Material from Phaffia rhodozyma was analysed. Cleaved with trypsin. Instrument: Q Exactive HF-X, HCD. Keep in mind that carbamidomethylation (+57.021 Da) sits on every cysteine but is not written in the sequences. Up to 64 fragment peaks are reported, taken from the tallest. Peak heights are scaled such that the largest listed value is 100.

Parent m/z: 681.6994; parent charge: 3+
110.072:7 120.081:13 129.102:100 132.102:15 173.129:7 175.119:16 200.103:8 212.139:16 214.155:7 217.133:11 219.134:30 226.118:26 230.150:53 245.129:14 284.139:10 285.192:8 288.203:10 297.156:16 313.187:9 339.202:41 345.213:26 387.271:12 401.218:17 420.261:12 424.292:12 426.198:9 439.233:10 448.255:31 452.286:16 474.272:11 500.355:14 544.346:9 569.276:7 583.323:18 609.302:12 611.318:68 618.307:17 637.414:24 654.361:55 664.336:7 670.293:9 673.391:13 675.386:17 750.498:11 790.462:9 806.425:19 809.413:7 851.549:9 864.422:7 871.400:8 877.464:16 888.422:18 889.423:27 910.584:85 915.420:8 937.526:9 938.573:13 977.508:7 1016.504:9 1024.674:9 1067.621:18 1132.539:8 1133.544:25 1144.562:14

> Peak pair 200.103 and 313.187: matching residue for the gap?
Delta = 113.084; match: leucine or isoleucine (L/I) (residue mass 113.084).

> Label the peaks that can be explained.
y1-H2O: 129.102
y2-H2O: 230.150
y3: 345.213
y7: 806.425
y6: 675.386
y8: 877.464
F immonium: 120.081
y8^2+: 439.233
y5: 544.346
b9: 790.462
b10: 937.526
b4: 313.187
a4: 285.192
b3: 200.103
H immonium: 110.072
y15^2+: 809.413

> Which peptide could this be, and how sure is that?
AGAILHGLGFTQAMMAKPTK
ID confidence: confident, 99%

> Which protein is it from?
ATP binding cassette (ABC, J7HHH9), residues 201 to 220 (other genes whose proteins hold it: 1).